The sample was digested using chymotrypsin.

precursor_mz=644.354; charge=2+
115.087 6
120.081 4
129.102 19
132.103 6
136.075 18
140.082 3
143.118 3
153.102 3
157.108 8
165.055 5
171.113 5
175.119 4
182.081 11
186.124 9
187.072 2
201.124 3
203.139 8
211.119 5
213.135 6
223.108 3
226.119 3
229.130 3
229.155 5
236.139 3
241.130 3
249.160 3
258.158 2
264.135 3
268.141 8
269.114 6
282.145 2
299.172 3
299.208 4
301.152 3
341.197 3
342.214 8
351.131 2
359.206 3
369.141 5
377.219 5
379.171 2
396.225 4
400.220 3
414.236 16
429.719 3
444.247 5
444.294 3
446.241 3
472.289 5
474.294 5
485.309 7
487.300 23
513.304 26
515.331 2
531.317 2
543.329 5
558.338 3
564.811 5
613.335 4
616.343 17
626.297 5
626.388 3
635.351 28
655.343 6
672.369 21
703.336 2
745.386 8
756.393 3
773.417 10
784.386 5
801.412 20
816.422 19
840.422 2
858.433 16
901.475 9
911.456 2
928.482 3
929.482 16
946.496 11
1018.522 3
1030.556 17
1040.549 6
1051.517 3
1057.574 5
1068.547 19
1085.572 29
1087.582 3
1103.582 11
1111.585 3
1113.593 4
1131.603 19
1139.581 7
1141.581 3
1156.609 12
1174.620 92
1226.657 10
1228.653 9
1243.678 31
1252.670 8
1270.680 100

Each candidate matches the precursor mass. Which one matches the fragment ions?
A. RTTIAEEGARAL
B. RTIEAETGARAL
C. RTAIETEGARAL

It's A: RTTIAEEGARAL.

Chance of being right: 0.99
Ion assignments:
* 132.103 = y1
* 203.139 = y2
* 487.300 = y5
* 616.343 = y6
* 745.386 = y7
* 816.422 = y8
* 1030.556 = y10
* 1131.603 = y11
* 258.158 = b2
* 359.206 = b3
* 472.289 = b4
* 543.329 = b5
* 672.369 = b6
* 801.412 = b7
* 858.433 = b8
* 429.719 = b8²⁺
* 1085.572 = b10
* 1156.609 = b11
* 342.214 = y3-NH3
* 1113.593 = y11-H2O
* 241.130 = b2-NH3
* 341.197 = b3-H2O
* 655.343 = b6-NH3
* 784.386 = b7-NH3
* 840.422 = b8-H2O
* 911.456 = b9-H2O
* 1068.547 = b10-NH3
* 1139.581 = b11-NH3
* 444.294 = a4
* 515.331 = a5
* 773.417 = a7
* 1057.574 = a10
* 635.351 = prec-H2O²⁺